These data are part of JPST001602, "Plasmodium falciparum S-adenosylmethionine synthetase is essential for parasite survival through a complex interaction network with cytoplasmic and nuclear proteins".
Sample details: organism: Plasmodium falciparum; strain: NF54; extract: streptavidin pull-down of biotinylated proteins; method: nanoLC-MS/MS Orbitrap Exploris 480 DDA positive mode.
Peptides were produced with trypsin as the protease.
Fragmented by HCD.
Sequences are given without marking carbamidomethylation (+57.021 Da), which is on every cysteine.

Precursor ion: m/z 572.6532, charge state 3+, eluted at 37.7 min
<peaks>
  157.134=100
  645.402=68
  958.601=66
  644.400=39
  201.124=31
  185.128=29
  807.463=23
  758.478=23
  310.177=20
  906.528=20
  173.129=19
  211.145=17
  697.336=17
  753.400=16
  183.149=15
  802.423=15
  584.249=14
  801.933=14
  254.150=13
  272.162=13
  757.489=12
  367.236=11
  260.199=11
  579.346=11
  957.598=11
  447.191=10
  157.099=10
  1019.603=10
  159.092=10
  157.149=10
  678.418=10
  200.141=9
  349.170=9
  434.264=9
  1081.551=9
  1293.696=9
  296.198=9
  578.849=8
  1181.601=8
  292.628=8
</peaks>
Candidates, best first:
* IPSFDHLVEVGVLYK, probability 0.99
Mods: none
Formula: C82H126N18O22
Theoretical neutral mass: 1714.9294 Da
Matched intensity: 29%
Backbone bonds with an ion: 10 of 14
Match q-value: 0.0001
Precursor neutral mass: 1714.938 Da
Interpreted peaks:
807.463: y7
310.177: y2
906.528: y8
211.145: b2
697.336: b6
753.400: y13^2+
183.149: a2
584.249: internal PSFDH
801.933: y14^2+
579.346: y5
447.191: internal PSFD
1019.603: y9
678.418: y6
349.170: b6^2+
1293.696: b12
578.849: y10^2+
Looks chimeric with: AISIIPIISSK (2+, m/z 571.37): b2 185.128, b3 272.162, y4 434.264, y6 644.400, y7 757.489, y9 957.598